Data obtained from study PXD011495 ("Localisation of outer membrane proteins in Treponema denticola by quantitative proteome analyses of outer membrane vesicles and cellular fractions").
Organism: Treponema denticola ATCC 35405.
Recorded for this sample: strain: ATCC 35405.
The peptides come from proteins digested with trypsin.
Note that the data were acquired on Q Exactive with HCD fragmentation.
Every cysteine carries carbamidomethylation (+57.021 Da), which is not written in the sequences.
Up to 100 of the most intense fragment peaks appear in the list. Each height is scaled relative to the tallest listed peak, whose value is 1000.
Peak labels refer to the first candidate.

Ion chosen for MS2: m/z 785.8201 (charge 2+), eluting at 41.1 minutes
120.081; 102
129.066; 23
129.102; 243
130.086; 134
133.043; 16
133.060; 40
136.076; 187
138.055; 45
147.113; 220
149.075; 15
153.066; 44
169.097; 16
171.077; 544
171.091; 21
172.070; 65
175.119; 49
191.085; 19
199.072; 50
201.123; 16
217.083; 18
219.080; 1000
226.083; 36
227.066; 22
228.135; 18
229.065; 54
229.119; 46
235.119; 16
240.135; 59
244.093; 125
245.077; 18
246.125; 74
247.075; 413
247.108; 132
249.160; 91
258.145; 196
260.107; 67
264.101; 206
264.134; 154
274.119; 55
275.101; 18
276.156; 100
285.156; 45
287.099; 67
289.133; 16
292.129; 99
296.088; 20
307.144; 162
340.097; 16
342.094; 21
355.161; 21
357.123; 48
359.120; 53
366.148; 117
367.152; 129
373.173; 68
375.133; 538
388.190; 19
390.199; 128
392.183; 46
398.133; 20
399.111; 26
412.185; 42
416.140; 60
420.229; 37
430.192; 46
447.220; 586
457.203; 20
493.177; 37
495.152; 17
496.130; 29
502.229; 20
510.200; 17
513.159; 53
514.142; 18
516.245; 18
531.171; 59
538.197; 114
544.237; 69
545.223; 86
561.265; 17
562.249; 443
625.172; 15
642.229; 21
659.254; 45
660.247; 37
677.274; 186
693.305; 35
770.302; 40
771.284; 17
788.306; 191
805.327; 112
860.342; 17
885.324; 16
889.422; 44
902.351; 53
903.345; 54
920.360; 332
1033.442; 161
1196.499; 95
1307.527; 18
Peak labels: 147.113 y1 | 276.156 y2 | 390.199 y3 | 447.220 y4 | 562.249 y5 | 677.274 y6 | 805.327 y7 | 920.360 y8 | 1033.442 y9 | 1196.499 y10 | 247.075 b2 | 375.133 b3 | 538.197 b4 | 129.102 y1-H2O | 130.086 y1-NH3 | 258.145 y2-H2O | 373.173 y3-NH3 | 430.192 y4-NH3 | 544.237 y5-H2O | 545.223 y5-NH3 | 660.247 y6-NH3 | 788.306 y7-NH3 | 902.351 y8-H2O | 229.065 b2-H2O | 357.123 b3-H2O | 219.080 a2 | 510.200 a4 | 172.070 int. GN | 201.123 int. ID-CO | 229.119 int. ID | 244.093 int. DQ | 260.107 int. MQ | 264.134 int. QY-CO | 287.099 int. N[Deamidated]GN | 292.129 int. QY | 359.120 int. DQD | 392.183 int. YID | 416.140 int. QDN[Deamidated]G | 136.076 immonium Y
Suggested sequence: DMQYIDQDN[Deamidated]GNEK
Assignment confidence: 0.98
Precursor mass error: +0.2 ppm | Cleavages seen: 11 of 12 | From protein: Glycine--tRNA ligase (glyQS, Q73RR5) | Observed mass: 1569.626 Da | Residues the ladder does not order: D1-M2